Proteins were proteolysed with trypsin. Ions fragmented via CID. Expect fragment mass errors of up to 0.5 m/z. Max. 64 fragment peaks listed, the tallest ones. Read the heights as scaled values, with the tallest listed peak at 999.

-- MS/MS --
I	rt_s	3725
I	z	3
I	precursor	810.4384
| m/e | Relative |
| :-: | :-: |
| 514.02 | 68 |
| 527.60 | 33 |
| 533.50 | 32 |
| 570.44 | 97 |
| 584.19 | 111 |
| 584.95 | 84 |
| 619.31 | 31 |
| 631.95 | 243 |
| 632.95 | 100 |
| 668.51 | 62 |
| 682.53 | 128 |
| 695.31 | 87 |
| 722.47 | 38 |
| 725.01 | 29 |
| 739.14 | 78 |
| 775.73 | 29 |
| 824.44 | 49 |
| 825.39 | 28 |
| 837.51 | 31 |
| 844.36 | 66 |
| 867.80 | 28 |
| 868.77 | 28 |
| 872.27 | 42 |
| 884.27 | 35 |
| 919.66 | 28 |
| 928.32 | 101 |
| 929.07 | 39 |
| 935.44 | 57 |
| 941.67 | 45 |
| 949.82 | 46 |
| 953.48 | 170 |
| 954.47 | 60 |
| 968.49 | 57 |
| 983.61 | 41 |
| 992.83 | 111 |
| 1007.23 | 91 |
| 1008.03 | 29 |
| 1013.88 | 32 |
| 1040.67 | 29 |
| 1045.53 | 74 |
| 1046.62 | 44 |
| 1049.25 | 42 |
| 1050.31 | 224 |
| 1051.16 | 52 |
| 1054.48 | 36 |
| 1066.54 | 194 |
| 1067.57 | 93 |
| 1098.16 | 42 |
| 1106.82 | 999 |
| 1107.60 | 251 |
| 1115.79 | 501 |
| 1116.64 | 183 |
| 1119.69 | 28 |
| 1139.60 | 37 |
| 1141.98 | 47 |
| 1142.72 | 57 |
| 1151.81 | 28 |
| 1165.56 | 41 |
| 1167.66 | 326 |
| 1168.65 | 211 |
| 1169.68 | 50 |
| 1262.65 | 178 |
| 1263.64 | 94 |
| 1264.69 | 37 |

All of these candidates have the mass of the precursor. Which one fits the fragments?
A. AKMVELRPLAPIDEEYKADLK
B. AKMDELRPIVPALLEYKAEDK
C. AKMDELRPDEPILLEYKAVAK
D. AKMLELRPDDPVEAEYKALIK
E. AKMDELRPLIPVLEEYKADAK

The peptide is AKMDELRPLIPVLEEYKADAK (E).

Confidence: 99%
Fragment matches: b10(2+) at 584.19; y11(2+) at 631.95; b12(2+) at 682.53; y6 at 695.31; y7 at 824.44; y7 M+1 at 825.39; b7 at 844.36; y16(2+) at 928.32; y8-H2O at 935.44; y8 at 953.48; y8 M+1 at 954.47; y17(2+) at 992.83; b18(2+) at 1049.25; y18(2+) at 1050.31; b9 at 1054.48; y9 at 1066.54; y9 M+1 at 1067.57; b19(2+) at 1106.82; y19(2+) at 1115.79; y10 at 1165.56; b10 at 1167.66; b10 M+1 at 1168.65; y11 at 1262.65; y11 M+1 at 1263.64